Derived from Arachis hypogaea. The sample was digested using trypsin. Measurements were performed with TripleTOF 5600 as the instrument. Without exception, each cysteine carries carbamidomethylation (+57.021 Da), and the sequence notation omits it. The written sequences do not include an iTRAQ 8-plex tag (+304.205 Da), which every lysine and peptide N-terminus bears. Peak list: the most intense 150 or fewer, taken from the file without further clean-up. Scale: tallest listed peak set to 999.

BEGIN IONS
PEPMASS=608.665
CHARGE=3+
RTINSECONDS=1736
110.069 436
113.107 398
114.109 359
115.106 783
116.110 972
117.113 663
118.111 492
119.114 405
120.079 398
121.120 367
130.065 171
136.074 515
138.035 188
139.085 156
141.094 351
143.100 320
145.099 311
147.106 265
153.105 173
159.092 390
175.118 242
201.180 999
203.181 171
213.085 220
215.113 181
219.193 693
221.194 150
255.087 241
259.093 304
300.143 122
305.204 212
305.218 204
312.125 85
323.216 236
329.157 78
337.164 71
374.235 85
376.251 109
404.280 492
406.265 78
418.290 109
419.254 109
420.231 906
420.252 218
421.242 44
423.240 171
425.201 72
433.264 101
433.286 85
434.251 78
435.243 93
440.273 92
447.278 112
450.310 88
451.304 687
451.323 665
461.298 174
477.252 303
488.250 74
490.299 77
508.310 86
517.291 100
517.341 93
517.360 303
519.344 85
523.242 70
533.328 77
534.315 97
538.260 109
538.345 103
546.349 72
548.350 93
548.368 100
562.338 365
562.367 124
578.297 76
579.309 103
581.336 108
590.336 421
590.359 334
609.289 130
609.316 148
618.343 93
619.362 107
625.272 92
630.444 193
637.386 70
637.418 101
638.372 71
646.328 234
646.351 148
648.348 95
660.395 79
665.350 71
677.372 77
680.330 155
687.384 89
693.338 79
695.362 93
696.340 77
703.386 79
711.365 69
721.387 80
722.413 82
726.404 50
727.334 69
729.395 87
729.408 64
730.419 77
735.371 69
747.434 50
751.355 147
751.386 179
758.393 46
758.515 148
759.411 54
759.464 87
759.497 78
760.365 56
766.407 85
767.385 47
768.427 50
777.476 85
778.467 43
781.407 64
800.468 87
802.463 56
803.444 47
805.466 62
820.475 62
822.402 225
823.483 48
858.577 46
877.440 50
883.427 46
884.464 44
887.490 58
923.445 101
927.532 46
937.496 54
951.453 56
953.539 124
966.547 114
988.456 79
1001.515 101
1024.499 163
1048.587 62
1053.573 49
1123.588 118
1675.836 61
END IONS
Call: N(+0.98)GIPLTTAAAAN(+0.98)FTR
Posterior probability: 90%
Alternatives: none close
Modified residues: deamidation on N1 and deamidation on N12
Chemical formula: C73[13C]7H130N21[15N]O26
Monoisotopic mass: 1822.9732 Da
Explained intensity: 30%
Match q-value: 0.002
Precursor neutral mass: 1822.973 Da
Order not shown by the fragments: F13-T14
Ions assigned: 113.107 (tag reporter), 114.109 (tag reporter), 115.106 (tag reporter), 116.110 (tag reporter), 117.113 (tag reporter), 118.111 (tag reporter), 119.114 (tag reporter), 121.120 (tag reporter), 175.118 (y1+), 420.231 (b1+), 423.240 (y3+), 477.252 (b2+), 538.260 (y4+), 562.338 (a3+), 590.336 (b3+), 665.350 (y13-H2O++), 680.330 (y6+), 687.384 (b4+), 751.386 (y7+), 800.468 (b5+), 822.402 (y8+), 923.445 (y9+), 1024.499 (y10+)